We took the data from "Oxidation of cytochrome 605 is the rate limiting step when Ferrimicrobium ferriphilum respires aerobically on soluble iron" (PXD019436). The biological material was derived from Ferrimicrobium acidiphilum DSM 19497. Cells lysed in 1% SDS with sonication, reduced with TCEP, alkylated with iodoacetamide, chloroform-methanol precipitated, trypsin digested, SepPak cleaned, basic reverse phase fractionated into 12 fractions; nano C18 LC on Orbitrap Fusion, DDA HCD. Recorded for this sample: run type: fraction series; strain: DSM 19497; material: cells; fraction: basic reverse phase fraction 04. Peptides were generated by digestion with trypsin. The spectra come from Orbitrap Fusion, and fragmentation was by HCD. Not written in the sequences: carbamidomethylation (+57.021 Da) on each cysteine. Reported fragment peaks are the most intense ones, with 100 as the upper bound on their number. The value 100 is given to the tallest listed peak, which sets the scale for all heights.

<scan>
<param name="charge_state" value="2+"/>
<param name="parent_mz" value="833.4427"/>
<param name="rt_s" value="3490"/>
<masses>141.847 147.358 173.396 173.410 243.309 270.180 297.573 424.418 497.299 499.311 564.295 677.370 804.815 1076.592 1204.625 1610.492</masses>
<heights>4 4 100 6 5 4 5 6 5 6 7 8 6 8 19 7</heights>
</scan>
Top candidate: IGVMYLGELVELATAS (0.85)
Elemental formula: C75H124N16O24S
Theoretical neutral mass: 1664.8695 Da
Precursor error: +0.8 ppm
Intensity explained: 19%
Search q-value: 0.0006
Source protein: Glutathione import ATP-binding protein GsiA (gsiA1, A0A0D8FYT6)
Specificity: one end was not made by the enzyme
Fragment assignments: {"b(3)": 270.18, "b(5)": 564.30, "b(6)": 677.37, "b(11)": 1204.63}